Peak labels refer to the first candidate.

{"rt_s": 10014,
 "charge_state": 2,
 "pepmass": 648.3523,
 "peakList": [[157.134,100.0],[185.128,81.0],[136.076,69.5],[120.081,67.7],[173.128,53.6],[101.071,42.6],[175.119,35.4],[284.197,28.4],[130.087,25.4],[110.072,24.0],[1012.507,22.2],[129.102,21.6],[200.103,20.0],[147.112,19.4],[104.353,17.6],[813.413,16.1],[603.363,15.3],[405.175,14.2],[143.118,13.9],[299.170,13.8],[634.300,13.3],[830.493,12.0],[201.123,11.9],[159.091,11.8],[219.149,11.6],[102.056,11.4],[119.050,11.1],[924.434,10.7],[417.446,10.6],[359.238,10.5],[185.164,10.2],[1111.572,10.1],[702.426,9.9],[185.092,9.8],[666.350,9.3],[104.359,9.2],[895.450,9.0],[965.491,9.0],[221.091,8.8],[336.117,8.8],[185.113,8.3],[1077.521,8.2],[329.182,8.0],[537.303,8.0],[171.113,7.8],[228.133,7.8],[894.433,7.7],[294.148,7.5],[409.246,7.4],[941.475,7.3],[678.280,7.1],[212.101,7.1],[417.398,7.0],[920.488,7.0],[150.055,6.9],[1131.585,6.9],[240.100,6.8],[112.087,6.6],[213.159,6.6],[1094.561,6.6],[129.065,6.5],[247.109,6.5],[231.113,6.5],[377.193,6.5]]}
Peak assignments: 147.112 -> y1; 409.246 -> y3; 537.303 -> y4; 666.350 -> y5; 813.413 -> y6; 941.475 -> y7; 1012.507 -> y8; 1111.572 -> y9; 185.128 -> b2; 284.197 -> b3; 129.102 -> y1-18; 130.087 -> y1-17; 924.434 -> y7-17; 1094.561 -> y9-17; 1131.585 -> b10-18; 157.134 -> a2; 143.118 -> int(VA-28); 171.113 -> int(VA); 185.164 -> int(IV-28); 200.103 -> int(AQ); 213.159 -> int(IV); 299.170 -> int(VAQ); 405.175 -> int(QFE); 101.071 -> Q immonium; 102.056 -> E immonium; 120.081 -> F immonium; 136.076 -> Y immonium
Call: AIVAQFEQYVK (99%)
Modifications: none
Chemical formula: C61H94N14O17
Calculated mass: 1294.6921 Da
Error: -1.6 ppm
Explained intensity: 61%
Species: Bordetella bronchiseptica
Precursor neutral mass: 1294.690 Da
Order not shown by the fragments: A1-I2, Y9-V10
Probably mixed in: TVQAFIC(+57.02)DAIR/2 at m/z 647.33, with 175.119 -> y1; 201.123 -> b2; 329.182 -> b3; 359.238 -> y3; 634.300 -> y5; 965.491 -> y8

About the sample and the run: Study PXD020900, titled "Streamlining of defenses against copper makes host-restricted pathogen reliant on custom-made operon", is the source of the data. Species sampled: Bordetella bronchiseptica. The sample: material: cells; medium: Stainer-Scholte medium. Enzyme: trypsin. The experiment used Q Exactive as its mass spectrometer.